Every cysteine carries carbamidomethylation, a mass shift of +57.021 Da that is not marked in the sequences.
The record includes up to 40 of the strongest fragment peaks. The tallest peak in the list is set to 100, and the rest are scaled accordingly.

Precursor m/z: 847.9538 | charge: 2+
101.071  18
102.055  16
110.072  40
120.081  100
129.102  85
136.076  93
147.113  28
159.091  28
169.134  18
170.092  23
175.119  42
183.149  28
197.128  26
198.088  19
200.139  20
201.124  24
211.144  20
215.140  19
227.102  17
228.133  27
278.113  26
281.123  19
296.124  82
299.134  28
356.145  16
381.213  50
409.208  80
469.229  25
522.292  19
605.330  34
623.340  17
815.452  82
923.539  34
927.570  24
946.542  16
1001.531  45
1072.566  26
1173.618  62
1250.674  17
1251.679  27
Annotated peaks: {"147.113": "y(1)+", "815.452": "y(7)+", "1001.531": "y(8)+", "1072.566": "y(9)+", "1173.618": "y(10)+", "296.124": "b(3)+", "409.208": "b(4)+", "522.292": "b(5)+", "623.340": "b(6)+", "129.102": "y(1)-H2O+", "278.113": "b(3)-H2O+", "605.330": "b(6)-H2O+", "381.213": "a(4)+", "356.145": "internal PEE", "469.229": "internal PEEL", "101.071": "immonium Q", "102.055": "immonium E", "159.091": "immonium W"}
Putative peptide: [Gln->pyro-Glu]-QSPLITAWPEELISK
Match confidence: 99%
Molecular formula: C79H123N17O24; Mass error: +0.2 ppm; Cleavages seen: 7 of 14; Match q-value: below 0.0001; Protein's organism: Mus musculus; Neutral mass: 1693.893 Da; Order not shown by the fragments: Q1-P3, P9-S14

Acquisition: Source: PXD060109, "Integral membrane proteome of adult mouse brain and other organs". Species of origin: Mus musculus. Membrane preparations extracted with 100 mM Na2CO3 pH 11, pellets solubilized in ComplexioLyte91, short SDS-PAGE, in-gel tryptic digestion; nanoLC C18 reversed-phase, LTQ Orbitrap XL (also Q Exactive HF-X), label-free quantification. Sample conditions: genotype: wild type; material: kidney; extract: integral membrane fraction (carbonate-extracted); time: adult. Proteolysis: trypsin.